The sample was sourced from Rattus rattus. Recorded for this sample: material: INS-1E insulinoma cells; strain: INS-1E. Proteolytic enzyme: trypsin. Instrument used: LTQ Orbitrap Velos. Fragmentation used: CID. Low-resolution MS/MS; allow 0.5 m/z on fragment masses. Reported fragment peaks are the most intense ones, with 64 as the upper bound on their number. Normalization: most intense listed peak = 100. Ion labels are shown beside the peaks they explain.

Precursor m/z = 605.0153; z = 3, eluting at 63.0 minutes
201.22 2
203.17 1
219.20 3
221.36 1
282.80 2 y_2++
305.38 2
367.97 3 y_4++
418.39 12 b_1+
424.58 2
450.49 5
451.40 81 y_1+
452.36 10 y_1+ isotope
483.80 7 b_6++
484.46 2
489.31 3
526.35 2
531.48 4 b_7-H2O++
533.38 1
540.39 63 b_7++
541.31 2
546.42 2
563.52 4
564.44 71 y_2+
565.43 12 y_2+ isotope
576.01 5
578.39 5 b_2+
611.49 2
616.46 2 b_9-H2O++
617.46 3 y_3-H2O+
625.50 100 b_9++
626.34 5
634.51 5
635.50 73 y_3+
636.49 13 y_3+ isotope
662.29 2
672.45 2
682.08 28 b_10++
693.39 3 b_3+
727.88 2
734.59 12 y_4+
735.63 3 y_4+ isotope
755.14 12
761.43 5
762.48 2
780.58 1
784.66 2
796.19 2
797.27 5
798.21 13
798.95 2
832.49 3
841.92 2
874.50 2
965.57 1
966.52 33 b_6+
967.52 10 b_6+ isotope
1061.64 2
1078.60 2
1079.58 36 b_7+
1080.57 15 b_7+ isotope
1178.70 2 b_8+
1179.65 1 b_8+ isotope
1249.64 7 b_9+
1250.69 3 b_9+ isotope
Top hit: [+304.2054]-LC[+57.0215]DSGELVAIK[+304.2054] (confident)
Modifications: an iTRAQ 8-plex tag on the N-terminus, carbamidomethylation on C2 and an iTRAQ 8-plex tag on K11
Chemical formula: C65[13C]14H137N19[15N]2O24S
Monoisotopic mass: 1812.0276 Da
Precursor mass error: -2.0 ppm
Explained intensity: 85%
Cleavages seen: 8 of 10
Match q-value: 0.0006
From protein: Glycogen synthase kinase-3 beta (Gsk3b, P18266)
Position in protein: 75-85
Order taken from the database: S4-E6